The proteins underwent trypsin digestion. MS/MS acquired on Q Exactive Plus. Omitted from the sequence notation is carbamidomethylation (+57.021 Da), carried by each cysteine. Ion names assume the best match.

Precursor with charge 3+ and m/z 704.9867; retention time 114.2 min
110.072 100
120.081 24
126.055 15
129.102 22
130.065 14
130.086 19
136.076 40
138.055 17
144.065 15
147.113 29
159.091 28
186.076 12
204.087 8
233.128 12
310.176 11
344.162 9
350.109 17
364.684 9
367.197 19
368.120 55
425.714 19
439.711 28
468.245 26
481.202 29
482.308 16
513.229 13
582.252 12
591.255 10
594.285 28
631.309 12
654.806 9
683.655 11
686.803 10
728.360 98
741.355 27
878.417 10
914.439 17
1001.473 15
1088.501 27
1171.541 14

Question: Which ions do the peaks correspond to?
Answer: 110.072 = H immonium | 120.081 = F immonium | 129.102 = y1-18 | 130.086 = y1-17 | 136.076 = Y immonium | 147.113 = y1 | 159.091 = W immonium | 310.176 = y2 | 350.109 = b3-18 | 364.684 = y6(2+) | 367.197 = y3 | 368.120 = b3 | 439.711 = b7(2+) | 468.245 = y4 | 481.202 = b4 | 513.229 = b8(2+) | 582.252 = int(PYTGY) | 591.255 = b10-18(2+) | 594.285 = b5 | 631.309 = y5 | 654.806 = y11-64(2+) | 683.655 = precursor-64(3+) | 686.803 = y11(2+) | 728.360 = y6 | 741.355 = b6 | 878.417 = b7 | 914.439 = y7 | 1001.473 = y8 | 1088.501 = y9 | 1171.541 = y10-64

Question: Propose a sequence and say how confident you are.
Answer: DDHLLFHM[Oxidation]SSWPYTGYK (secure)

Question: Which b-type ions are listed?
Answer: b3, b4, b5, b6, b7 and b8.

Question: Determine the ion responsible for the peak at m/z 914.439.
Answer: m/z 914.439: y7, the last 7 residues (WPYTGYK), charge 1+.

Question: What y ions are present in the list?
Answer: y1, y2, y3, y4, y5, y6, y7, y8, y9 and y11.

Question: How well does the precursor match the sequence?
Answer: theoretical_mz=704.9876; error=-1.3 ppm.